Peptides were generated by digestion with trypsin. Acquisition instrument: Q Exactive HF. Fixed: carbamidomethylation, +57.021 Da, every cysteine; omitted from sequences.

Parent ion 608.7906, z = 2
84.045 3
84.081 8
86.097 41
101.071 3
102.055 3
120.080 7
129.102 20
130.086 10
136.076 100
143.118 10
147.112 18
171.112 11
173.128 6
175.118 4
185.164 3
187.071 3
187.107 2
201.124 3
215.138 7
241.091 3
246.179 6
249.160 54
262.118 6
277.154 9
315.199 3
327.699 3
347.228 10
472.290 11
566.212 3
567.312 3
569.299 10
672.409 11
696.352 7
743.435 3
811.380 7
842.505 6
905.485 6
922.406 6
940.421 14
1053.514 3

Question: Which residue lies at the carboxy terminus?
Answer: It is lysine (K).

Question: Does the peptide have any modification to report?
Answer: The answer is no.

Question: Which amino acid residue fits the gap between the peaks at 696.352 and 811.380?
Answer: Difference 115.028, in line with aspartate (D) (residue mass 115.027).

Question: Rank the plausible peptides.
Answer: YLEDEGYTVK 0.99

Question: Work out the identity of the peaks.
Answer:
immonium Y 136.076
a2 249.160
immonium L/I 86.097
y1-H2O 129.102
y1 147.112
y8 940.421
y3 347.228
y1-NH3 130.086
b2 277.154
immonium K-NH3 84.081
y6 696.352
y7 811.380
TV-CO internal 173.128
y2 246.179
y8-H2O 922.406
y5 567.312
immonium E 102.055
EG internal 187.071
immonium E-H2O 84.045
y9 1053.514
TV internal 201.124

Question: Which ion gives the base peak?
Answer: The signal at m/z 136.076 corresponds to immonium Y, namely the immonium ion of tyrosine.